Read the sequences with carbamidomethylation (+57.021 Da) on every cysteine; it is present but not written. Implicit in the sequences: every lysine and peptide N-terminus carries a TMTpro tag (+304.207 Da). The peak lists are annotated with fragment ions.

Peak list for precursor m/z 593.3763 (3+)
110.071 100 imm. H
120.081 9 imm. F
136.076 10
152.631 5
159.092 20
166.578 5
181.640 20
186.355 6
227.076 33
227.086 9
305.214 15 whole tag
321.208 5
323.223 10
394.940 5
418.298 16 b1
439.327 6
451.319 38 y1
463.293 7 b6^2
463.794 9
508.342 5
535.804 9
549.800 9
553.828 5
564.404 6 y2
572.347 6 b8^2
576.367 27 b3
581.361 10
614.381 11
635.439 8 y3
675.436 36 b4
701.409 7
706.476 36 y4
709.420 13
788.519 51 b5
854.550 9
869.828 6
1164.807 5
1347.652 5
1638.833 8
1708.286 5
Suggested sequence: ISAVIHFAALK [very high, 99%]
Mods: only the fixed ones; Elemental formula: C72[13C]14H142N16[15N]4O19; Calculated monoisotopic mass: 1777.1111 Da; Precursor mass error: -2.3 ppm; Explained intensity: 58%; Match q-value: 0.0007; Neutral mass: 1777.107 Da

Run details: The proteins underwent trypsin digestion. The instrument used was Orbitrap Exploris 480. Fragment m/z values are singly charged equivalents where a charge could be assigned, and as recorded otherwise.